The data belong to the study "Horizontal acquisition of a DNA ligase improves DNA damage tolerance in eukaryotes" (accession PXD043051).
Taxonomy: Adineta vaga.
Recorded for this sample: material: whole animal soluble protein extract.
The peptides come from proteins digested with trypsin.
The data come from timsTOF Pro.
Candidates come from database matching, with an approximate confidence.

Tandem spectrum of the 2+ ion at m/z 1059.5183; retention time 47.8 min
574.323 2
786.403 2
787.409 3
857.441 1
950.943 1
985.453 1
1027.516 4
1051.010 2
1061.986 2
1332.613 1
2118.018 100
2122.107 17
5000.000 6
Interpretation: TPPLYEM[Oxidation]HIYAPDEVQAK [90%]
Theoretical neutral mass: 2117.0139 Da | Precursor error: +3.8 ppm | Intensity explained: 10% | Bonds covered: 5 of 17 | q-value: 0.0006 | Neutral mass: 2117.022 Da | Order taken from the database: T1-H8, I9-Y10, P12-D13, E14-Q16, A17-K18
Assignments:
- precursor-CH4SO(2+), 1027.516
- precursor-NH3(2+), 1051.010
- y5, 574.323
- y7, 786.403
- y8, 857.441
- b8, 985.453
- b16(2+), 950.943